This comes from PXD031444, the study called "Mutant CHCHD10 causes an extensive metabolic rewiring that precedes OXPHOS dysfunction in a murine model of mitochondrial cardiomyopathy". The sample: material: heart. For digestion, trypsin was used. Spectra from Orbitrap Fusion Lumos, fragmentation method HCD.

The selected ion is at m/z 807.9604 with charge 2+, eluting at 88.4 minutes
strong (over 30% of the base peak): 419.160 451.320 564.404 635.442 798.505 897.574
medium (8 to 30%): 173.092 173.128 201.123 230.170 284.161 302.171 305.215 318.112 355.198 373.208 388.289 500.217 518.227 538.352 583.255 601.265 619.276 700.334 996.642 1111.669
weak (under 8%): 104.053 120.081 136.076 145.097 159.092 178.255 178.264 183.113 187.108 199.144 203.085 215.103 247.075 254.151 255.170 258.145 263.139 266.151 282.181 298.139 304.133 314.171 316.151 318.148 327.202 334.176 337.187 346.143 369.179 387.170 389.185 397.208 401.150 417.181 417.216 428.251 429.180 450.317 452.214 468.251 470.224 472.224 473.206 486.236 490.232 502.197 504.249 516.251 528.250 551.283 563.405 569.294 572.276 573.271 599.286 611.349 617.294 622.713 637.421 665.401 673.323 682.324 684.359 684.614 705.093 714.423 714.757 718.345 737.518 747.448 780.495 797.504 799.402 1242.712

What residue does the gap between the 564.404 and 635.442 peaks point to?
Gap: 71.038 | Match: alanine (A) | Residue mass: 71.037

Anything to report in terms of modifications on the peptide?
Yes. To report: a TMTpro tag on K12.

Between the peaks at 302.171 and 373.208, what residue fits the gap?
With a residue mass of 71.037, alanine (A) matches the gap of 71.037.

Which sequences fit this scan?
TVTAMDVVYALK(tmtpro) 99%

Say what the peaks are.
y1 (451.320), y2 (564.404), y3 (635.442), y4 (798.505), y5 (897.574), y6 (996.642), y7 (1111.669), y8 (1242.712), b2 (201.123), b3 (302.171), b4 (373.208), b5 (504.249), b6 (619.276), b7 (718.345), y4-18 (780.495), b2-18 (183.113), b3-18 (284.161), b4-18 (355.198), b5-18 (486.236), b6-18 (601.265), b7-18 (700.334), b8-18 (799.402), a2 (173.128), int TA-28 (145.097), int TA (173.092), int DV-28 (187.108), int VV (199.144), int AM (203.085), int DV (215.103), int MD (247.075), int VY (263.139), int TAM (304.133), int DVV (314.171), int AMD (318.112), int VYA (334.176), int MDV (346.143), int AMDV (417.181), int TAMD (419.160), imm(M) (104.053), imm(Y) (136.076), whole tag (305.215)

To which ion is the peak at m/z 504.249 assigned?
m/z 504.249 is labelled b5, which refers to the first 5 residues (TVTAM), charge 1+.

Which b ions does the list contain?
b2, b3, b4, b5, b6 and b7.